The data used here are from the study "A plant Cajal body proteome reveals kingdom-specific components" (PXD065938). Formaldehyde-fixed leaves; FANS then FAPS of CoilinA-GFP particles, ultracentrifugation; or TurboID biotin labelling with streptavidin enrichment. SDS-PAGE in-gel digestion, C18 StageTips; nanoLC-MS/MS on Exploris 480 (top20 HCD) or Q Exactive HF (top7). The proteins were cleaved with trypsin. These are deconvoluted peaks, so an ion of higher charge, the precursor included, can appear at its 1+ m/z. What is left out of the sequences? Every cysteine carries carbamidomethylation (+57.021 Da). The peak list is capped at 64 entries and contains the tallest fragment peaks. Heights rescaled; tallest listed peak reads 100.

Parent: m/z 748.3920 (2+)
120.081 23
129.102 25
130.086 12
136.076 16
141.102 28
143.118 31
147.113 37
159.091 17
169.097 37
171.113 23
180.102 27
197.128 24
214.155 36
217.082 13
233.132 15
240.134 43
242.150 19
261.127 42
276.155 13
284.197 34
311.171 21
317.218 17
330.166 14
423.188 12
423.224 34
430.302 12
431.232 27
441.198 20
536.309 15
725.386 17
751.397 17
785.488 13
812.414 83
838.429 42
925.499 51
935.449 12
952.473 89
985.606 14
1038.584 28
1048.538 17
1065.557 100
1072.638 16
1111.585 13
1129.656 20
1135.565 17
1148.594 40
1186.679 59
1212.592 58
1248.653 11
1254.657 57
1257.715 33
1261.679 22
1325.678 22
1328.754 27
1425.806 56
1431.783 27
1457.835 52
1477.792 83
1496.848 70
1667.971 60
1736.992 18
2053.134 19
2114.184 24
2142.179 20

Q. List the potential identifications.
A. GIIM[+15.9949]LNSSQIFEK, confident, 99%

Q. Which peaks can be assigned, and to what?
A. 1065.557 y9 | 952.473 y8 | 1212.592 y10 | 838.429 y7 | 1148.594 y10-64 | 147.113 y1 | 284.197 b3 | 423.224 y3 | 143.118 a2 | 431.232 b4 | 129.102 y1-18 | 171.113 b2 | 120.081 immonium F | 1325.678 y11 | 1261.679 y11-64 | 1048.538 y9-17 | 751.397 y6 | 536.309 y4 | 276.155 y2 | 935.449 y8-17 | 130.086 y1-17

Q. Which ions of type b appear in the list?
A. b2, b3 and b4.